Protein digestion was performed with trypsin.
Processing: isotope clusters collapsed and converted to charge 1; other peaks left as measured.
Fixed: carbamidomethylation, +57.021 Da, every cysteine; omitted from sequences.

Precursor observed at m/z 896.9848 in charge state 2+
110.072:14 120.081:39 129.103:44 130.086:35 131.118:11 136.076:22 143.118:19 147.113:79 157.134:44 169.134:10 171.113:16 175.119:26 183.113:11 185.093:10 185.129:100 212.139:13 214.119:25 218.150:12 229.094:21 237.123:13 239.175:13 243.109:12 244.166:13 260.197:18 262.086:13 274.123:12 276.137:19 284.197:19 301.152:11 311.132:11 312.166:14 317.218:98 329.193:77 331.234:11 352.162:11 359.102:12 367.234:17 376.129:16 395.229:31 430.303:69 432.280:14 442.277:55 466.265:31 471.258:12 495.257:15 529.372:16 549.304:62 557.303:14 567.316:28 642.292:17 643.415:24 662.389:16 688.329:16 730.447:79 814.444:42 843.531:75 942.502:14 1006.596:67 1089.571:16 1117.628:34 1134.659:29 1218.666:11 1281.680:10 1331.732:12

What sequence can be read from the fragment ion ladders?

The precursor at m/z 896.9848 with charge 2+ has a neutral mass of 1791.955 Da.

The y ions, taken from the C-terminus, build up from water plus a proton (19.018):
y1 147.113: +128.095 = K
y2 260.197: +113.084 = L/I
y3 317.218: +57.021 = G
y4 430.303: +113.085 = L/I
y5 529.372: +99.069 = V
y6 643.415: +114.043 = N
y7 730.447: +87.032 = S
y8 843.531: +113.084 = L/I
y9 1006.596: +163.065 = Y
y10 1134.659: +128.063 = Q
y11 1281.680: +147.021 = M(+15.99)
From the end of the y ladder to the whole peptide (MH+): 511.28 = residues left unassigned

b series (read from the N-terminus; start 1.007, a proton):
b2 185.129: +184.122 = possibly A + L/I
b3 284.197: +99.068 = V

The complement of y 1281.680 lies 228.09 from b 284.197: possibly D + L/I, or E + V, or M + P, or N + N

Putting the steps together: <184.122>V<228.09>M(+15.99)QYLSNVLGLK. This is not a full sequence. L stands for leucine or isoleucine, which have the same mass.

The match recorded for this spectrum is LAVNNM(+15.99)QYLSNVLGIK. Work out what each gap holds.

184.122 = LA (calculated 184.121)
228.09 = NN (calculated 228.086)
Its calculated mass is 1791.955 Da, and the precursor gives 1791.955.

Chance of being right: 99%
Ions assigned:
mz,ion
147.113,y1
260.197,y2
317.218,y3
430.303,y4
529.372,y5
643.415,y6
730.447,y7
843.531,y8
1006.596,y9
1134.659,y10
1281.680,y11
185.129,b2
284.197,b3
129.103,y1-H2O
130.086,y1-NH3
1117.628,y10-NH3
1331.732,y12-CH4SO
495.257,b5-NH3
642.292,b6-NH3
157.134,a2
143.118,internal AV-CO
171.113,internal AV
214.119,internal VN
229.094,internal NN
262.086,internal NM(+15.99)
301.152,internal SNV
376.129,internal NNM(+15.99)
136.076,imm(Y)